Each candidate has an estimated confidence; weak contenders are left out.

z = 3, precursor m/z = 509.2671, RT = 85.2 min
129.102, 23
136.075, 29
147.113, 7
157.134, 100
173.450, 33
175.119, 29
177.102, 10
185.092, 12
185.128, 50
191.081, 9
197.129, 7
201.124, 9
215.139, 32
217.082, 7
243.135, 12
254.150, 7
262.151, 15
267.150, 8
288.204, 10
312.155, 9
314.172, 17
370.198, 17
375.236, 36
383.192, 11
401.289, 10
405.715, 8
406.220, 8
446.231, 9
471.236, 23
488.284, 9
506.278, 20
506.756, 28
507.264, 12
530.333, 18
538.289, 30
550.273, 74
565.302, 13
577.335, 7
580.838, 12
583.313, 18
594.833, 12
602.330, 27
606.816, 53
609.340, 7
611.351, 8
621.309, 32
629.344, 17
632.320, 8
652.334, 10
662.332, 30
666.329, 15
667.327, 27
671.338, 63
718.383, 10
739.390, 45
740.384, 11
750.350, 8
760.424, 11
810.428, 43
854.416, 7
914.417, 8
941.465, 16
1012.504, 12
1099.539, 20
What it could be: {"ALEISAMAHNAIER": 0.90}
Modifications: none | Formula: C64H108N20O21S | Calculated mass: 1524.7719 Da | Intensity explained: 56% | Protein: Uroporphyrinogen decarboxylase (ABID13_000135, A0AA41FBU5) | Location: 298-311 | Taxon: Enterocloster citroniae | Measured neutral mass: 1524.779 Da | Order taken from the database: A1-L2, A11-E13
Identified fragments:
ion	m/z
y1 +R	175.119
y4 +AIE	488.284
y5 +N	602.330
y6 +H	739.390
y6++	370.198
y7 +A	810.428
y7++	405.715
y8 +M	941.465
y8++	471.236
y9 +A	1012.504
y9++	506.756
y10 +S	1099.539
y10++	550.273
y11++ +I	606.816
y12++ +E	671.338
b2 +AL	185.128
b3 +E	314.172
y12-H2O++	662.332
a2	157.134
internal-IS	201.124
internal-LE-CO	215.139
internal-LE	243.135
y7++ 13C	406.220

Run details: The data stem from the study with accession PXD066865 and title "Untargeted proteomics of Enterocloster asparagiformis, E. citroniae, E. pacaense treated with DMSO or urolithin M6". Experimental condition: material: cell lysate; treatment: vehicle (DMSO); time: 4 h. Peptides were generated by digestion with trypsin. Mass spectrometer used: Orbitrap Fusion.